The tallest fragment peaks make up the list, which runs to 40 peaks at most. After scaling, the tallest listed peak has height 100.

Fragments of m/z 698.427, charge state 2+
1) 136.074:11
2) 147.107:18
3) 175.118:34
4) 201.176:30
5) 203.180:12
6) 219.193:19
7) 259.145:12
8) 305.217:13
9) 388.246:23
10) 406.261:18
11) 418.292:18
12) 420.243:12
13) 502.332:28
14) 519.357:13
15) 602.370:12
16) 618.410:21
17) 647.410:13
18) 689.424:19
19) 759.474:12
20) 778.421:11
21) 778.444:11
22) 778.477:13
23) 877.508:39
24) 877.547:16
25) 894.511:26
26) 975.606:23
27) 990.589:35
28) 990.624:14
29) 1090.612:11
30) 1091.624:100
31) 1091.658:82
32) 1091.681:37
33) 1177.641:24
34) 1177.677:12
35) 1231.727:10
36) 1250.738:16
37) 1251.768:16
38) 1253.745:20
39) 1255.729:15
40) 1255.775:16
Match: [iTRAQ8plex]-TIVFELLTR (prob. 99%)
Modified residues: an iTRAQ 8-plex tag on the N-terminus
Monoisotopic mass: 1394.8440 Da
Bonds covered: 5 of 8
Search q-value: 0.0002
From protein: Phosphodiesterase (PDE1B, A0ABI8A2U4)
Species: Felis catus
Precursor neutral mass: 1394.839 Da
Stretches of unproven order: F4-E5, L6-T8
Peak identities: 175.12 y1, 406.26 b1, 502.33 y4, 618.41 b3, 689.42 precursor-H2O^2, 778.44 y6, 877.51 y7, 894.51 b5, 990.59 y8

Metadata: This one is from Felis catus. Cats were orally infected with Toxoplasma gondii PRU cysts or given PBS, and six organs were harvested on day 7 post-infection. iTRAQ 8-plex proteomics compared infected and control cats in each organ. Recorded for this sample: time: 7 days post-infection. Proteolysis: trypsin. Data were collected on TripleTOF 5600.